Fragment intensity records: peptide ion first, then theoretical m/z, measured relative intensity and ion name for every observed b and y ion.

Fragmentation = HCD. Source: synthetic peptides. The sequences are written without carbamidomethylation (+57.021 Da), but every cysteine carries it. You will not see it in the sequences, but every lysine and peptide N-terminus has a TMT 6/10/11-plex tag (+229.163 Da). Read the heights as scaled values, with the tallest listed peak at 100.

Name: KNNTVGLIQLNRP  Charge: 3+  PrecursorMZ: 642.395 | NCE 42
116.071 17.0 "y1"
272.172 9.0 "y2"
294.218 15.0 "b1²⁺"
351.239 9.0 "b2²⁺"
386.215 9.0 "y3"
408.261 43.0 "b3²⁺"
458.784 50.0 "b4²⁺"
499.299 14.0 "y4"
508.319 23.0 "b5²⁺"
536.829 100.0 "b6²⁺"
587.428 10.0 "b1"
593.371 87.0 "b7²⁺"
627.357 19.0 "y5"
649.913 31.0 "b8²⁺"
713.943 14.0 "b9²⁺"
740.441 18.0 "y6"
815.514 8.0 "b3"
827.506 8.0 "b11²⁺"
853.525 6.0 "y7"
910.547 40.0 "y8"
916.562 5.0 "b4"
1009.615 15.0 "y9"
1072.651 4.0 "b6"
1110.663 9.0 "y10"
1185.736 4.0 "b7"
1224.706 3.0 "y11"
1338.749 7.0 "y12"

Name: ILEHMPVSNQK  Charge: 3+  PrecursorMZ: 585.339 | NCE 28
343.254 2.0 "b1"
353.208 2.0 "y4²⁺"
361.724 83.0 "b4²⁺"
376.276 14.0 "y1"
427.244 39.0 "b5²⁺"
451.269 100.0 "y6²⁺"
456.338 3.0 "b2"
475.770 12.0 "b6²⁺"
504.334 10.0 "y2"
516.789 18.0 "y7²⁺"
525.304 23.0 "b7²⁺"
568.820 4.0 "b8²⁺"
618.377 14.0 "y3"
625.842 3.0 "b9²⁺"
689.871 4.0 "b10²⁺"
705.409 41.0 "y4"
722.440 37.0 "b4"
804.478 6.0 "y5"
853.480 35.0 "b5"
901.530 33.0 "y6"

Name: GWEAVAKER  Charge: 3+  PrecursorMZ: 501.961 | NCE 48
175.119 96.0 "y1"
287.192 47.0 "b1"
304.162 11.0 "y2"
331.213 3.0 "y3²⁺"
366.732 4.0 "y4²⁺"
416.266 2.0 "y5²⁺"
451.785 14.0 "y6²⁺"
473.271 48.0 "b2"
516.306 6.0 "y7²⁺"
600.861 4.0 "b7²⁺"
602.314 100.0 "b3"
609.346 4.0 "y8²⁺"
661.419 4.0 "y3"
673.351 65.0 "b4"
732.457 11.0 "y4"
772.419 16.0 "b5"
831.525 6.0 "y5"
843.456 7.0 "b6"
902.562 9.0 "y6"
1031.605 5.0 "y7"

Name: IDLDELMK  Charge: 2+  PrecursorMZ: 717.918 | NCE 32
343.254 50.0 "b1"
376.276 64.0 "y1"
458.281 100.0 "b2"
507.316 34.0 "y2"
571.365 19.0 "b3"
620.400 30.0 "y3"
686.392 90.0 "b4"
749.443 80.0 "y4"
815.435 43.0 "b5"
864.470 32.0 "y5"
928.519 34.0 "b6"
977.554 59.0 "y6"
1059.559 23.0 "b7"
1092.581 54.0 "y7"